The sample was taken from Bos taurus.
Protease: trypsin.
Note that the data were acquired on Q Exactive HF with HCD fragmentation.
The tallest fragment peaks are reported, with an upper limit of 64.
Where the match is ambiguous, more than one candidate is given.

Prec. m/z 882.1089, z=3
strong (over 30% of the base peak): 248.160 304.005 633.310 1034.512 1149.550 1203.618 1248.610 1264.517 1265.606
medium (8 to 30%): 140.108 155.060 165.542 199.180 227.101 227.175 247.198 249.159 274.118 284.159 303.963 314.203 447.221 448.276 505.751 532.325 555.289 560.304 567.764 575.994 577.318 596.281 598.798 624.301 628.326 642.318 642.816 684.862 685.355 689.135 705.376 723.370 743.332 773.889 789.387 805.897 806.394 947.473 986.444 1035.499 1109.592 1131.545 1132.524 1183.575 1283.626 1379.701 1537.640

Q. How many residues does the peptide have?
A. Residues: 24.

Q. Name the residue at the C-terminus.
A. K (lysine).

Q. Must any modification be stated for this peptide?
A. No, there is none to report.

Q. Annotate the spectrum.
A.
248.160: y(2)
448.276: y(4)
577.318: y(5)
705.376: y(6)
947.473: y(8)
1034.512: y(9)
1149.550: y(10)
1248.610: y(11)
505.751: b(9)^2+
555.289: b(10)^2+
598.798: b(11)^2+
1283.626: b(12)
642.318: b(12)^2+
805.897: b(15)^2+
1132.524: y(10)-NH3
1265.606: b(12)-H2O
633.310: b(12)-H2O^2+
227.101: internal-PE
642.816: b(12)^2+ M+1
806.394: b(15)^2+ M+1

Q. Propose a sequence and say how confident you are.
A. LPESFLAHDVSSIVDSNQQESITK (prob. 0.99)

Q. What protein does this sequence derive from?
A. SPARC-like protein 1 (SPARCL1, Q3SYW7), residues 141 to 164.

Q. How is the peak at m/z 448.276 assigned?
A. At m/z 448.276: y(4), corresponding to the last 4 residues (SITK), charge 1+.

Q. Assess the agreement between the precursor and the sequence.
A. m/z (calc) = 882.1082; error = +0.8 ppm.